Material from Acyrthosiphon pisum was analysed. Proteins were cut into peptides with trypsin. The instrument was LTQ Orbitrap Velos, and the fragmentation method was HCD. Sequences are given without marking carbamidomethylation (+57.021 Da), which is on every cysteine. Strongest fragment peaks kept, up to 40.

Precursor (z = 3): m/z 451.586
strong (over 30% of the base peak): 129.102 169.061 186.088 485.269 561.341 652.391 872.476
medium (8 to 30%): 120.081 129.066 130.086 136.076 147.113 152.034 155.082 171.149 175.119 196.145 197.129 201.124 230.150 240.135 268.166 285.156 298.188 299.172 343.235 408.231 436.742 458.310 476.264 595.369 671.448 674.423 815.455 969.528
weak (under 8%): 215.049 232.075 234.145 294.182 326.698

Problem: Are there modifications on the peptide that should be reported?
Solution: No, nothing to report.

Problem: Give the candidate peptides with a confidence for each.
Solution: GQVVPGYGHAVLR (very strong, 99%)

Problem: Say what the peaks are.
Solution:
y1 +R	175.119
y4 +AVL	458.310
y5 +H	595.369
y5²⁺	298.188
y6 +G	652.391
y6²⁺	326.698
y7 +Y	815.455
y7²⁺	408.231
y8 +G	872.476
y8²⁺	436.742
y9 +P	969.528
y9²⁺	485.269
b2 +GQ	186.088
b3 +V	285.156
b2-NH3	169.061
internal-PG	155.082
internal-VP	197.129
imm Y	136.076

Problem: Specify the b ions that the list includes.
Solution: b2 and b3.